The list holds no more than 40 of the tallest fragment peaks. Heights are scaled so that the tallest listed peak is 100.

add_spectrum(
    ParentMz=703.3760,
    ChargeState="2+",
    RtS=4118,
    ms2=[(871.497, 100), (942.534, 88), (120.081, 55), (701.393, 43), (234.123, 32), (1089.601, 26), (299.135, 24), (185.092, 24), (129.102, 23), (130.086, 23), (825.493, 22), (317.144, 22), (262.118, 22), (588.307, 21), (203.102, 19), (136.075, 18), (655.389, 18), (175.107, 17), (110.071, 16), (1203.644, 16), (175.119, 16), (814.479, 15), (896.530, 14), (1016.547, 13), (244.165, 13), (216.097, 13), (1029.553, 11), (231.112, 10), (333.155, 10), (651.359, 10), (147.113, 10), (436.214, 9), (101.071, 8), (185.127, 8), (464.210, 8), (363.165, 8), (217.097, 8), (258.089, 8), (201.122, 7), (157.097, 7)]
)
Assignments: {"y1": 175.12, "y5": 588.31, "y6": 701.39, "y7": 814.48, "y8": 871.50, "y9": 942.53, "y10": 1089.60, "y11": 1203.64, "b2": 203.10, "b3": 317.14, "b4": 464.21, "b2-H2O": 185.09, "b3-H2O": 299.14, "a2": 175.11, "a4": 436.21, "internal TN": 216.10, "internal NF-CO": 234.12, "internal NF": 262.12, "internal NFA": 333.16, "internal TNF": 363.17, "Imm-Q": 101.07, "Imm-F": 120.08}
Peptide candidates: {"TTNFAGILS[Formyl]QGLR": "high"}
Modifications: formylation on S9 | Matched intensity: 71% | Cleavages seen: 8 of 12 | Protein match: Poly [ADP-ribose] polymerase 1 (PARP1, P09874) | Position in protein: 866-878 | Protein's organism: Homo sapiens | Precursor neutral mass: 1404.737 Da

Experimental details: The sample derives from Homo sapiens. Recorded for this sample: strain: HEK293T; material: nuclear extract pull-down; extract: mononucleosome pull-down, in-gel digest; bait: H2AK119ub1 mononucleosome and unmodified H2A mononucleosome mixed. Proteins were proteolysed with trypsin. How were the spectra acquired? On Q Exactive, using HCD.